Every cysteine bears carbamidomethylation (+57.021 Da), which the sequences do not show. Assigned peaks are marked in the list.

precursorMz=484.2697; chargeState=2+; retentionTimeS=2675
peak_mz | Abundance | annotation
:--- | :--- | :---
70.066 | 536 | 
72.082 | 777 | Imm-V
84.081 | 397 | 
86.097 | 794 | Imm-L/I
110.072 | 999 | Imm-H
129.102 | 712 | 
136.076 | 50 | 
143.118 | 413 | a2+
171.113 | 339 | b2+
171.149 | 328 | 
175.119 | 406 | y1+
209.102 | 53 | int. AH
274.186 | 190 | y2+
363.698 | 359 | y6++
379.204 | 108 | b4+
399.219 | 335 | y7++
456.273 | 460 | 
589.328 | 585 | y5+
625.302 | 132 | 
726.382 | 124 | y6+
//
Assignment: GIAHSVEVR [probable, 95%] / GLAHSVEVR [unlikely, 5%]
The sequence fits with Ile and with Leu.
PTMs: none
Elemental formula: C41H70N14O13
Precursor mass error: +0.2 ppm
Protein match: Leucyl/phenylalanyl-tRNA--protein transferase (aat, Q88FS7)
Taxon: Pseudomonas putida
Residues the ladder does not order: G1-I2, S5-E7

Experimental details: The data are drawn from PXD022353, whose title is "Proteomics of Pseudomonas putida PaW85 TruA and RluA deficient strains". Origin (species): Pseudomonas putida KT2440. The sample: strain: PaW85 (KT2440 isogenic); material: whole cells; genotype: wild type; medium: M9 glucose + casamino acids; time: mid-log phase. The enzyme used for digestion was trypsin. Spectrometer: LTQ Orbitrap XL.